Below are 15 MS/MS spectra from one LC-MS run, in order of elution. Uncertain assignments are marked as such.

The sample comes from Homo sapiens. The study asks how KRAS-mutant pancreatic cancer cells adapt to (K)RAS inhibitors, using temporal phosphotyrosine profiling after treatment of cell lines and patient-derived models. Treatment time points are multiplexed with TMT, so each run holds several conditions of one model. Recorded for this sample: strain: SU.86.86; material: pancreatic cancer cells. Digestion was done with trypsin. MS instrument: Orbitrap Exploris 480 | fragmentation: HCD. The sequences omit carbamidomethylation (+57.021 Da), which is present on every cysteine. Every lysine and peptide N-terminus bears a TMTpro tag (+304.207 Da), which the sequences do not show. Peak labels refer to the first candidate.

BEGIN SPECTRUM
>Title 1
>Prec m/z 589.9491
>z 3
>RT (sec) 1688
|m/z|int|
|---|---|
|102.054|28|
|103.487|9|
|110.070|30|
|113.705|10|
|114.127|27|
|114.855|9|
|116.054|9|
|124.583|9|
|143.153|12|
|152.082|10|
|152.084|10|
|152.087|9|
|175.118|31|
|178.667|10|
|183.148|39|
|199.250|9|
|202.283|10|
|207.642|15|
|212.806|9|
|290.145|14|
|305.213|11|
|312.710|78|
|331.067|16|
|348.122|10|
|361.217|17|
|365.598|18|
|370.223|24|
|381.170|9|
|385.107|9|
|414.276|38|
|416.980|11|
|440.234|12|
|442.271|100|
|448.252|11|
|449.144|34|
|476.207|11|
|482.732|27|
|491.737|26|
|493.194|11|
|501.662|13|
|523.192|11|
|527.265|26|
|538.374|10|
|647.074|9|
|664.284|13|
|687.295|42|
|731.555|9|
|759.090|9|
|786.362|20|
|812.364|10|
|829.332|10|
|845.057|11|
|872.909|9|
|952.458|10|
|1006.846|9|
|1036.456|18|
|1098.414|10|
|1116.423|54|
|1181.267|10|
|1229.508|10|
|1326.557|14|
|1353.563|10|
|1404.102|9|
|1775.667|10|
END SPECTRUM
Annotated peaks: 442.271 -> b1, 1116.423 -> y9, 687.295 -> y6, 414.276 -> a1, 175.118 -> y1, 110.070 -> immonium H, 482.732 -> b5-H2O^2+, 527.265 -> y5, 491.737 -> b5^2+, 370.223 -> b4^2+, 786.362 -> y7, 361.217 -> b4-H2O^2+, 331.067 -> int SY[Phospho], 1326.557 -> y11, 440.234 -> y4, 305.213 -> whole tag, 1229.508 -> y10, 1098.414 -> y9-H2O
Likeliest peptide: HPISY[Phospho]VCSGAHR
Match confidence: secure
Also possible: none close

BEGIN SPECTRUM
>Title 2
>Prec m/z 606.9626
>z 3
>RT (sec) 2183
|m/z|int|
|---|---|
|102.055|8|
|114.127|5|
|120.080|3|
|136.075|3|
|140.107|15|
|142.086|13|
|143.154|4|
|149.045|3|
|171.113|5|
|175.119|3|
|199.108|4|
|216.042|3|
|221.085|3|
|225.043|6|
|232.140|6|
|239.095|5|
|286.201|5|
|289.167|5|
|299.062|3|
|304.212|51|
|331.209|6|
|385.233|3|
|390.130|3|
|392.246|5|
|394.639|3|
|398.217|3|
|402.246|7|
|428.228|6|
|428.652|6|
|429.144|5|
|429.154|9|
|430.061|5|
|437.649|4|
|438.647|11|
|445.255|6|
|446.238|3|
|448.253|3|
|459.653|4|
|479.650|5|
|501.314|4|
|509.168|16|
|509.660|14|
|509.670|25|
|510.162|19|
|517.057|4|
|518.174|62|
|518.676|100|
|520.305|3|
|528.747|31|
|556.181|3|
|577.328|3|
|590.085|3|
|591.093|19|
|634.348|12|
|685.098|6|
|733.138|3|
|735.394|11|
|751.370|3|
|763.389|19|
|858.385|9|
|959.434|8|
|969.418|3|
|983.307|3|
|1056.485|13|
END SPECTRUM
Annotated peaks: 528.747 -> y9^2+, 763.389 -> b5, 1056.485 -> y9, 634.348 -> b4, 735.394 -> a5, 858.385 -> y7, 102.055 -> immonium E, 959.434 -> y8, 402.246 -> y4, 232.140 -> y2, 331.209 -> y3, 392.246 -> b1, 501.314 -> y5, 577.328 -> b3, 175.119 -> y1, 136.075 -> immonium Y, 216.042 -> immonium Y(ph), 556.181 -> int PTY[Phospho]N, 520.305 -> b2
Likeliest peptide: SQGGEPTY[Phospho]NVAVGR
Match confidence: secure
Also possible: none close

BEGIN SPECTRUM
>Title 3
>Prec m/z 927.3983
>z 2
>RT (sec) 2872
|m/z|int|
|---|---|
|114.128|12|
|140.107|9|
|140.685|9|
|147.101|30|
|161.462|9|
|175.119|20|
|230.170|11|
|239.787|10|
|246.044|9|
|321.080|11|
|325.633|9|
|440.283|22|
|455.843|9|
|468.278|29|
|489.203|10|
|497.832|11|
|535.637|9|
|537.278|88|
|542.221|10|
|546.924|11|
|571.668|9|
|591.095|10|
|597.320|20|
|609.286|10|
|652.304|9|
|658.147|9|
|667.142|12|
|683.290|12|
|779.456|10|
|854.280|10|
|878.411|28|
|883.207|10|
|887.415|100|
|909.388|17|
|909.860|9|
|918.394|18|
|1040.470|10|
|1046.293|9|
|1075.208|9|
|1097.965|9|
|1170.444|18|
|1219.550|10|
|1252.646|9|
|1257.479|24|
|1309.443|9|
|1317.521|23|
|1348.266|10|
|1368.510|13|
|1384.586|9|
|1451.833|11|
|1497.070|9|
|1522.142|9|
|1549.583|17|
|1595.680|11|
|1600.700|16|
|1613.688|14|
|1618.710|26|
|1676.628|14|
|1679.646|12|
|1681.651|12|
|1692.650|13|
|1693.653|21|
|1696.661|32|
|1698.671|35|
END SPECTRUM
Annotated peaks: 537.278 -> y4, 468.278 -> b1, 878.411 -> p-H3PO4^2+, 1257.479 -> y10, 1317.521 -> b8, 440.283 -> a1, 175.119 -> y1, 597.320 -> b2, 918.394 -> p-H2O^2+, 1170.444 -> y9, 1368.510 -> y11-H2O, 652.304 -> y5
Likeliest peptide: YESSSY[Phospho]TDQFSR
Match confidence: secure
Also possible: none close

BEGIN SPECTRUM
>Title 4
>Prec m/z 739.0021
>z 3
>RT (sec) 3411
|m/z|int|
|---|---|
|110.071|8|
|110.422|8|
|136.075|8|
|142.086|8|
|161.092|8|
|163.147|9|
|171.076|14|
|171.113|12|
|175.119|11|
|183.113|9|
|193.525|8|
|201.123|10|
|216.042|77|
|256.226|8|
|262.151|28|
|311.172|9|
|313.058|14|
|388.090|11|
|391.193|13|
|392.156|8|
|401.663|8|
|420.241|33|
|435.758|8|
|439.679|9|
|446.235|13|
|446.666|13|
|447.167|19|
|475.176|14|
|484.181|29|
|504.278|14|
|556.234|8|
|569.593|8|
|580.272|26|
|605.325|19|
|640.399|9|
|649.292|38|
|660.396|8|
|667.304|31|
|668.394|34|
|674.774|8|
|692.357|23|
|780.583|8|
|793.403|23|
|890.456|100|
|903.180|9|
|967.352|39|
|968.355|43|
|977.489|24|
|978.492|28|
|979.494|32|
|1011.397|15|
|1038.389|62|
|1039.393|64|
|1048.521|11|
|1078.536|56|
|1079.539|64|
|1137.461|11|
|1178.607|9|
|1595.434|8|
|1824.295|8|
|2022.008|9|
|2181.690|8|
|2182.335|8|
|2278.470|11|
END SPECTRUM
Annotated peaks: 890.456 -> y8, 216.042 -> immonium Y(ph), 1079.539 -> y10 isotope, 1039.393 -> b6 isotope, 1038.389 -> b6, 1078.536 -> y10, 968.355 -> b5 isotope, 967.352 -> b5, 649.292 -> b3-H2O, 420.241 -> b1, 979.494 -> y9 2nd isotope, 667.304 -> b3, 262.151 -> y2, 978.492 -> y9 isotope, 580.272 -> b2, 977.489 -> y9, 793.403 -> y7, 692.357 -> y6, 605.325 -> y5, 504.278 -> y4, 391.193 -> y3, 171.113 -> int AV, 1137.461 -> b7, 175.119 -> y1, 388.090 -> int SY[Phospho]G, 201.123 -> int VT, 183.113 -> int VT-H2O, 136.075 -> immonium Y
Likeliest peptide: DCSY[Phospho]GAVTSPTSTLESR
Match confidence: secure
Also possible: none close

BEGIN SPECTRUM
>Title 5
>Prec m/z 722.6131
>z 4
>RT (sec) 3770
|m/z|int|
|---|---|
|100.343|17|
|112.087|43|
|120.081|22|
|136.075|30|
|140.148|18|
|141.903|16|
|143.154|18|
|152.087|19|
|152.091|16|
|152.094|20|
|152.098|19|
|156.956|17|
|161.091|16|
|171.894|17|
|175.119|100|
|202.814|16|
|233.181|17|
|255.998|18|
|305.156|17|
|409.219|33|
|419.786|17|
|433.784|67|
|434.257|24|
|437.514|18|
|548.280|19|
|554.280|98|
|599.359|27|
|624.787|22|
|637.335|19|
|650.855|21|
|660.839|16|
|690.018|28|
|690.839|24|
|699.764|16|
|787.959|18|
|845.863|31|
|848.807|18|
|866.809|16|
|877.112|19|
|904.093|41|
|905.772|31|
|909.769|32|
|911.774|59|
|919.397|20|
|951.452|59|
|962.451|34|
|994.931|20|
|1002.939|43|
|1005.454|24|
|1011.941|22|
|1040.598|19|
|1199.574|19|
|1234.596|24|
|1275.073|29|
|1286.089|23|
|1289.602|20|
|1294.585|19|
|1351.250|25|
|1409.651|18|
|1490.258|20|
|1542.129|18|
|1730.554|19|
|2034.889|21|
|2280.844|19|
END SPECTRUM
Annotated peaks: 175.119 -> y1, 554.280 -> y9^2+, 433.784 -> b2^2+, 951.452 -> y8, 112.087 -> immonium R-NH3, 409.219 -> y3, 845.863 -> y13^2+, 136.075 -> immonium Y, 599.359 -> b5^2+, 434.257 -> b1, 120.081 -> immonium F, 919.397 -> y14^2+
Likeliest peptide: EKPSFPY[Phospho]QDRPSTQESFR
Match confidence: probable
Also possible: none close

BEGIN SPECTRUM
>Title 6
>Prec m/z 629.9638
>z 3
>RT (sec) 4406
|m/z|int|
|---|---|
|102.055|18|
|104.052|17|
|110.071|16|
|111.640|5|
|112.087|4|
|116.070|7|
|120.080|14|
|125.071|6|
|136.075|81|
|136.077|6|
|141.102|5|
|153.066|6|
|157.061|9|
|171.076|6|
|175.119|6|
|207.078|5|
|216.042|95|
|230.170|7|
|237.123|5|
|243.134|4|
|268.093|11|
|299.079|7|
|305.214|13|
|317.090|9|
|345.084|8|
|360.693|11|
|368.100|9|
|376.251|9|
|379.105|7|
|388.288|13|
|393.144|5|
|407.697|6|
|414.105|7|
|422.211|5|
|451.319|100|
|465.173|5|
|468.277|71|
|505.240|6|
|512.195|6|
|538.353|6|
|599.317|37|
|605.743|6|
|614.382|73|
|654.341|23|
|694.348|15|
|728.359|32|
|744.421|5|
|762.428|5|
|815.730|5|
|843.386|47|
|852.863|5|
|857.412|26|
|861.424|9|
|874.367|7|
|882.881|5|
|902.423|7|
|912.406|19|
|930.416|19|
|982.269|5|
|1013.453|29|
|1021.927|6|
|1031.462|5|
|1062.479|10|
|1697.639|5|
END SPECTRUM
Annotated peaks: 451.319 -> y1, 216.042 -> immonium Y(ph), 136.075 -> immonium Y, 614.382 -> y2, 468.277 -> b1, 843.386 -> b4, 599.317 -> b2, 728.359 -> b3, 1013.453 -> b6-H2O, 857.412 -> y3, 930.416 -> b5, 912.406 -> b5-H2O, 102.055 -> immonium E, 104.052 -> immonium M, 305.214 -> whole tag, 317.090 -> int TY[Phospho]-CO, 345.084 -> int TY[Phospho], 902.423 -> a5, 1031.462 -> b6
Likeliest peptide: YMEDSTY[Phospho]YK
Match confidence: favoured
Also possible: YMEDSTYY[Phospho]K - outside chance
These differ only in where the modification sits.

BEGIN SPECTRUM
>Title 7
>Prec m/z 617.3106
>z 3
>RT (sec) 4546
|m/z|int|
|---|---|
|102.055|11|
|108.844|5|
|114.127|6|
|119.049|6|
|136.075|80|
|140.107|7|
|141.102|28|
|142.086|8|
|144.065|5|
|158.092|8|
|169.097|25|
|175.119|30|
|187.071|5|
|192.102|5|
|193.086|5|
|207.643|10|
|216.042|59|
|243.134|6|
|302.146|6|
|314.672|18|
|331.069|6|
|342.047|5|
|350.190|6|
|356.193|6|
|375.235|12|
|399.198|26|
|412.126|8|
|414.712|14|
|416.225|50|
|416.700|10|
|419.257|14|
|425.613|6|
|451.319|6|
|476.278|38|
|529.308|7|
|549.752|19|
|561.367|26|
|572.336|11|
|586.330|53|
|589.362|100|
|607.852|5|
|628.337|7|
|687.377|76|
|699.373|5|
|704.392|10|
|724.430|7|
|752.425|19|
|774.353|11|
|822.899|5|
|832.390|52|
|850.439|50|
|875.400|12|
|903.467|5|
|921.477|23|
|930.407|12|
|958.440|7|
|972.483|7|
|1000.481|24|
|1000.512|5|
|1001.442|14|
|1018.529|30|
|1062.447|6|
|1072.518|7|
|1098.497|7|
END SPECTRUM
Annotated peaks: 589.362 -> b3, 136.075 -> immonium Y, 687.377 -> y7, 216.042 -> immonium Y(ph), 586.330 -> y6, 832.390 -> b4, 850.439 -> y8, 416.225 -> y4, 476.278 -> b2, 175.119 -> y1, 1018.529 -> y10, 141.102 -> int PA-CO, 561.367 -> a3, 399.198 -> y4-NH3, 169.097 -> int PA, 1000.481 -> b6, 921.477 -> y9, 419.257 -> b1, 572.336 -> b3-NH3, 412.126 -> int Y[Phospho]PA, 158.092 -> y1-NH3, 529.308 -> y5, 972.483 -> a6, 302.146 -> y3-NH3, 903.467 -> y9-H2O, 1000.512 -> y10-H2O
Likeliest peptide: NGLY[Phospho]PAYTGLPGSR
Match confidence: secure
Also possible: none close

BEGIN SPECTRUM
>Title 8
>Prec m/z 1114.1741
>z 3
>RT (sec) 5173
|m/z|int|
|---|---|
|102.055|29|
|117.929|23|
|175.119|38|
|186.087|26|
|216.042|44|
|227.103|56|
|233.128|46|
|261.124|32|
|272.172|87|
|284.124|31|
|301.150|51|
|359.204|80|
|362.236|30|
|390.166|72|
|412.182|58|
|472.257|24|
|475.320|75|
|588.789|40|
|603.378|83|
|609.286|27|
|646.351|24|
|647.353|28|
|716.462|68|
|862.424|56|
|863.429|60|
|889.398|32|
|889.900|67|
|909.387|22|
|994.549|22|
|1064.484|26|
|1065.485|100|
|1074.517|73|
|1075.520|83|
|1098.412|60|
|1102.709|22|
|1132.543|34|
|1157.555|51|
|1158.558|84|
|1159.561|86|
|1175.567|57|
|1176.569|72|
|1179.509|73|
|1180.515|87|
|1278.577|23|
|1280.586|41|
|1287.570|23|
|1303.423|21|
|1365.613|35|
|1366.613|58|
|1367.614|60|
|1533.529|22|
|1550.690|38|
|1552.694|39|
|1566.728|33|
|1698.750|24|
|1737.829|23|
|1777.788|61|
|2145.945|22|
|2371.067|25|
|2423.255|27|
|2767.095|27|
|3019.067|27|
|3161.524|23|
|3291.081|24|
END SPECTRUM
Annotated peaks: 1180.515 -> y11 isotope, 272.172 -> y2, 603.378 -> b3, 1075.520 -> b6 isotope, 359.204 -> y3, 475.320 -> b2, 1074.517 -> b6, 1179.509 -> y11, 390.166 -> int PYE, 1176.569 -> b7 isotope, 716.462 -> b4, 1367.614 -> y13 2nd isotope, 863.429 -> y8 isotope, 1366.613 -> y13 isotope, 412.182 -> int PEGQ, 1175.567 -> b7, 862.424 -> y8, 1157.555 -> b7-H2O, 216.042 -> immonium Y(ph), 1550.690 -> y15, 175.119 -> y1, 1365.613 -> y13, 284.124 -> int PEG, 362.236 -> b1, 102.055 -> immonium E, 1064.484 -> y10, 646.351 -> y6, 1278.577 -> y12
Likeliest peptide: GIQLY[Phospho]DTPYEPEGQSVDSDSESTVSPR
Match confidence: secure
Also possible: none close

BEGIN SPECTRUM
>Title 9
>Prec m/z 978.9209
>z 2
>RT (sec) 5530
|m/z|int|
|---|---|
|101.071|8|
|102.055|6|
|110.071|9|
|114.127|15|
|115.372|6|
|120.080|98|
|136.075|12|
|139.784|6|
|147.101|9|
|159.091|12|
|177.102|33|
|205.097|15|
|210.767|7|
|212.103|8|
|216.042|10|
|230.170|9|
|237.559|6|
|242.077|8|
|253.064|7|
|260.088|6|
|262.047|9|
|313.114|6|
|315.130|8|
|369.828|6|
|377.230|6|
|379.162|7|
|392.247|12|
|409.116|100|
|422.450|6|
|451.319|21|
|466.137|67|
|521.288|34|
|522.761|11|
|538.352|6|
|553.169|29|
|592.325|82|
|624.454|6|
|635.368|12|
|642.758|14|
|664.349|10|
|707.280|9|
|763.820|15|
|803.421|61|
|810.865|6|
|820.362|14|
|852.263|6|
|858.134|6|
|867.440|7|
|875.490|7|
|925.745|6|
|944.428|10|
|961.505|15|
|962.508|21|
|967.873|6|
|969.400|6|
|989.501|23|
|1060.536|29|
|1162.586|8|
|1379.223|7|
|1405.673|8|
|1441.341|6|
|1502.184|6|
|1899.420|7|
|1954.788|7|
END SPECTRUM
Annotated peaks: 409.116 -> y2, 120.080 -> immonium F, 592.325 -> b3, 466.137 -> y3, 803.421 -> b5, 521.288 -> b2, 177.102 -> int GF-CO, 1060.536 -> b7, 553.169 -> y4, 989.501 -> b6, 205.097 -> int GF, 961.505 -> a6, 159.091 -> immonium W, 136.075 -> immonium Y, 392.247 -> b1, 216.042 -> immonium Y(ph), 262.047 -> y1, 101.071 -> immonium Q, 212.103 -> int PN, 242.077 -> int DSG-H2O, 102.055 -> immonium E, 260.088 -> int DSG
Likeliest peptide: SEAPNWATQDSGFY[Phospho]
Match confidence: secure
Also possible: none close

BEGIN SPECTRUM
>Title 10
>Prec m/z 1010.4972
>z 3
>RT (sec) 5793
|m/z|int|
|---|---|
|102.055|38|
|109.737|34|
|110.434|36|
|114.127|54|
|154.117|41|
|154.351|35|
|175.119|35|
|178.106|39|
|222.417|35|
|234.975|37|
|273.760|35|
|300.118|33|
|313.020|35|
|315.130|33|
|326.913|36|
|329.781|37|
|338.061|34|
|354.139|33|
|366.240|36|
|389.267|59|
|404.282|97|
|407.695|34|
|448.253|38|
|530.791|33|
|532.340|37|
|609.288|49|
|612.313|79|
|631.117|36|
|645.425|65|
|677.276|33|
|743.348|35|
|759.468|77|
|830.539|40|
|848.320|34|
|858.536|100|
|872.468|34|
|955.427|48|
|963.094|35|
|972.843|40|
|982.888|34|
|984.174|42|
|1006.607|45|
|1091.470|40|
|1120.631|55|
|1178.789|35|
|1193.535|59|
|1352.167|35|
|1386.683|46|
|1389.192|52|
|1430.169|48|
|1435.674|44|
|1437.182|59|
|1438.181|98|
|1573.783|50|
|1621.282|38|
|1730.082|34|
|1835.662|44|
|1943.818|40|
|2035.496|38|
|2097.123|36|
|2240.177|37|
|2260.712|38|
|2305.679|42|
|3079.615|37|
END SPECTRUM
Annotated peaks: 858.536 -> b5, 404.282 -> b1, 759.468 -> b4, 645.425 -> b3, 389.267 -> y4^2+, 1120.631 -> b7, 955.427 -> y13^2+, 830.539 -> a5, 102.055 -> immonium E, 532.340 -> b2, 175.119 -> y1, 315.130 -> int EQG
Likeliest peptide: VQLNVFDEQGEEDSY[Phospho]DLKGR
Match confidence: favoured
Also possible: VQLNVFDEQGEEDS[Phospho]YDLKGR - outside chance
These differ only in where the modification sits.

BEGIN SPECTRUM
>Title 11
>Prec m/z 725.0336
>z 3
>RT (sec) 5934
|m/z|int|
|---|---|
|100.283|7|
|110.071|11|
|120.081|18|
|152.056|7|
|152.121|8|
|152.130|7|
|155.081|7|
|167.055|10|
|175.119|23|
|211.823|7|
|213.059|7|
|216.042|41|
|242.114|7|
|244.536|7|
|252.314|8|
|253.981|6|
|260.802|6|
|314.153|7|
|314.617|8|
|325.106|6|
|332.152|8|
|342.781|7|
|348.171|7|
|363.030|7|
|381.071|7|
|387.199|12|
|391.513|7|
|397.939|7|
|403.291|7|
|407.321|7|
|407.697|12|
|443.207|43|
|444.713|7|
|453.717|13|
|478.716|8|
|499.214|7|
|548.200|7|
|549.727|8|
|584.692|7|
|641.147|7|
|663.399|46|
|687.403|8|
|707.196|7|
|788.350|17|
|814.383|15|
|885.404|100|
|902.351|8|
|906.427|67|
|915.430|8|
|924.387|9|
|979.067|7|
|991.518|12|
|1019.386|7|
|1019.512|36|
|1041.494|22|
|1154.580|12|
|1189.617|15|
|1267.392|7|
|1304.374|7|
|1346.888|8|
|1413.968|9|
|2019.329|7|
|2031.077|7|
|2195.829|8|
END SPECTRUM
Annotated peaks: 885.404 -> y8, 906.427 -> b5, 663.399 -> b4, 443.207 -> y8^2+, 216.042 -> immonium Y(ph), 1019.512 -> b6, 175.119 -> y1, 1041.494 -> y10, 788.350 -> y7, 1189.617 -> b8, 1154.580 -> y11, 991.518 -> a6, 387.199 -> y3, 155.081 -> int PG, 499.214 -> int PGSEQ, 242.114 -> int PGS
Likeliest peptide: LSSAY[Phospho]LLGVPGSEQPDR
Match confidence: secure
Also possible: none close

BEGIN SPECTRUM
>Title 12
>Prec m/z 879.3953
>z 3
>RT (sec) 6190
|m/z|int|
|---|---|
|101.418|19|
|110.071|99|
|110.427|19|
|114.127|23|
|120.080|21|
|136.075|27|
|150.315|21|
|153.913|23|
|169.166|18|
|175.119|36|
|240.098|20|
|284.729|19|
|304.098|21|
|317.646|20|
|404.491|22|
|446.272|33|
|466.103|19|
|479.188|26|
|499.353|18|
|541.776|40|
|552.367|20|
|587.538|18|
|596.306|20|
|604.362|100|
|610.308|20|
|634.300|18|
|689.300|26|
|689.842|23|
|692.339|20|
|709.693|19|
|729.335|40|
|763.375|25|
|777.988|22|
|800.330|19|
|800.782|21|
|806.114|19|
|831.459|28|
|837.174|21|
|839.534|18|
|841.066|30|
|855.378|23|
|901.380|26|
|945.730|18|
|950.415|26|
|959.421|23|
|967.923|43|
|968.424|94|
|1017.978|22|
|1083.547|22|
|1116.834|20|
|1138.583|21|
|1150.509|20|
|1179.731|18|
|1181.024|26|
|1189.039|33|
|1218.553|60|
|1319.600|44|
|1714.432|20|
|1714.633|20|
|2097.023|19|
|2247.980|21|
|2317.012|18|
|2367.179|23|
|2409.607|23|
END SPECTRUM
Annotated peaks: 604.362 -> b3, 110.071 -> immonium H, 968.424 -> y16-H3PO4^2+ isotope, 1218.553 -> y10-H3PO4, 1319.600 -> y11-H3PO4, 967.923 -> y16-H3PO4^2+, 541.776 -> b7^2+, 175.119 -> y1, 446.272 -> y4, 136.075 -> immonium Y, 901.380 -> y7-H3PO4, 689.300 -> y5, 479.188 -> int DPEH, 120.080 -> immonium F, 610.308 -> b8^2+, 800.330 -> y6-H2O
Likeliest peptide: IADPEHDHTGFLT[Phospho]EY[Phospho]VATR
Match confidence: probable
Also possible: none close

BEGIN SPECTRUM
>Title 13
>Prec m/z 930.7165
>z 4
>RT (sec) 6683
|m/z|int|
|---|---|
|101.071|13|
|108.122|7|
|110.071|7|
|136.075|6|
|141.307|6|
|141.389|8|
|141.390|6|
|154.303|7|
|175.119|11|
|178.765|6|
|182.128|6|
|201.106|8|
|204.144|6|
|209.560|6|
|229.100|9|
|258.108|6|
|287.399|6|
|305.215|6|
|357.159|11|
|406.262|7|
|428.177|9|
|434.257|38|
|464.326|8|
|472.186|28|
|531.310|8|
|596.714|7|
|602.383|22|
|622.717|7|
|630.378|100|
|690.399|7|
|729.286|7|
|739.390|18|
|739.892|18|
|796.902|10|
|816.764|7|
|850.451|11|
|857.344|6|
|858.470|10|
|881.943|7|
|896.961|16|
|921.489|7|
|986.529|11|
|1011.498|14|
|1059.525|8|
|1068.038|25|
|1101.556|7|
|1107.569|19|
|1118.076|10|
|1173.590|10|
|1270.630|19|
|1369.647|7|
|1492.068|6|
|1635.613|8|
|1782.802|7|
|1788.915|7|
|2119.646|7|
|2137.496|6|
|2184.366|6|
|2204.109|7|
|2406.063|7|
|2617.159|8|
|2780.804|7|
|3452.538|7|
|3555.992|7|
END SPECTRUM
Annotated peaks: 630.378 -> b3, 434.257 -> b1, 472.186 -> int PMQD, 1068.038 -> y15^2+, 602.383 -> a3, 739.892 -> y9^2+ isotope, 739.390 -> y9^2+, 896.961 -> y12^2+, 1011.498 -> y14^2+, 101.071 -> immonium Q, 357.159 -> int PMQ, 175.119 -> y1, 986.529 -> b6, 796.902 -> y10^2+, 858.470 -> b5, 229.100 -> int PM, 201.106 -> int PM-CO, 1059.525 -> y15-NH3^2+, 531.310 -> b2, 1101.556 -> b7, 729.286 -> int PMQDQE, 406.262 -> a1, 136.075 -> immonium Y, 258.108 -> int QE, 305.215 -> whole tag
Likeliest peptide: EPVPMQDQEQVLNDTVDGKEIY[Phospho]NTIR
Match confidence: probable
Also possible: none close

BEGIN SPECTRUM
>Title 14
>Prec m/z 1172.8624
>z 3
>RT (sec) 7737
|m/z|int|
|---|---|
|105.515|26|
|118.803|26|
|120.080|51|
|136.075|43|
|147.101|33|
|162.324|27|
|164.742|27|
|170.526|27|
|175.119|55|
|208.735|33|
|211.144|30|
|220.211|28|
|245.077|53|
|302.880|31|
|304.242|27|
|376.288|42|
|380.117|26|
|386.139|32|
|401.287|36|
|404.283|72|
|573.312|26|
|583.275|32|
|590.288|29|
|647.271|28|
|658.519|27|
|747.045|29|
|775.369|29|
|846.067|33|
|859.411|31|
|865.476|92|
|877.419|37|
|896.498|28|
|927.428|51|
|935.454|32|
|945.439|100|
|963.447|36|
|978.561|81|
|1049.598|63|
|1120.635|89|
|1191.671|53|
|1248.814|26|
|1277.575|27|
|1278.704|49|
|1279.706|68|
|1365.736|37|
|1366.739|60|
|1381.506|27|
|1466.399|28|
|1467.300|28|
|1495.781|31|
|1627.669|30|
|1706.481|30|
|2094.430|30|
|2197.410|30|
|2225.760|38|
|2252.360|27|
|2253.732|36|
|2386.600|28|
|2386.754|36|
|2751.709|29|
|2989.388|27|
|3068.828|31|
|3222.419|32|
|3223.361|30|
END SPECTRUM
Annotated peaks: 945.439 -> b5-H2O, 865.476 -> y7, 1120.635 -> y10, 978.561 -> y8, 404.283 -> b1, 1279.706 -> y12 isotope, 1049.598 -> y9, 1366.739 -> y13 isotope, 175.119 -> y1, 1191.671 -> y11, 120.080 -> immonium F, 1278.704 -> y12, 136.075 -> immonium Y, 376.288 -> a1, 1365.736 -> y13, 401.287 -> y3, 963.447 -> b5, 935.454 -> a5, 775.369 -> b3, 1277.575 -> y23^2+
Likeliest peptide: VY[Phospho]QTSPTDEDEEDEESSAAALFTSELLR
Match confidence: probable
Also possible: none close

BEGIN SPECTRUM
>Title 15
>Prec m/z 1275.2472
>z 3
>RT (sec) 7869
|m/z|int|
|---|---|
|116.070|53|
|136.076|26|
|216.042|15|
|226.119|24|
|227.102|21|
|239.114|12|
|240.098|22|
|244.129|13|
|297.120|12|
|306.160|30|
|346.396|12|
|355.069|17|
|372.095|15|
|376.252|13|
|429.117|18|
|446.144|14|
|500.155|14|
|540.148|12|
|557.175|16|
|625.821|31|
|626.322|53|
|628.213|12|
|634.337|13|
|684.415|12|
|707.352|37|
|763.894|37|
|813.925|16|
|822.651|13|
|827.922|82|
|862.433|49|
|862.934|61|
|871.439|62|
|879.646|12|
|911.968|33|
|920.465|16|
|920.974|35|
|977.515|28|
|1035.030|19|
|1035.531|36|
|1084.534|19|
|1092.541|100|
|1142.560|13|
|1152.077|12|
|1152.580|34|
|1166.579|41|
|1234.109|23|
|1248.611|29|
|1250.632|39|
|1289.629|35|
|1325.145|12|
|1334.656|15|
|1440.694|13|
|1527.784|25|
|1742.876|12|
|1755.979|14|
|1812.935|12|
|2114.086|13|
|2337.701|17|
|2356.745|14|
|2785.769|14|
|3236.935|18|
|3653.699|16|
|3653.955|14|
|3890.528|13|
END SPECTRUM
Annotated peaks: 1092.541 -> b16^2+, 827.922 -> b11^2+, 871.439 -> b12^2+, 862.934 -> b12-NH3^2+, 116.070 -> y1, 862.433 -> b12-H2O^2+, 1250.632 -> b8, 763.894 -> b10^2+, 707.352 -> b9^2+, 1035.531 -> b15^2+ isotope, 920.974 -> b13^2+, 1289.629 -> b19-NH3^2+, 911.968 -> b13-H2O^2+, 625.821 -> b8^2+, 977.515 -> b14^2+, 136.076 -> immonium Y, 226.119 -> y2-H2O, 227.102 -> y2-NH3, 1035.030 -> b15^2+, 429.117 -> int GQY[Phospho], 557.175 -> int GQY[Phospho]Q, 216.042 -> immonium Y(ph), 372.095 -> int QY[Phospho], 500.155 -> int QY[Phospho]Q, 376.252 -> b1, 634.337 -> b3, 244.129 -> y2, 1325.145 -> b20-NH3^2+, 628.213 -> int QY[Phospho]QQ
Likeliest peptide: AEERPTFDYLQSVLDDFYTATEGQY[Phospho]QQQP
Match confidence: uncertain
Also possible: AEERPTFDYLQSVLDDFY[Phospho]TATEGQYQQQP - uncertain
These differ only in where the modification sits.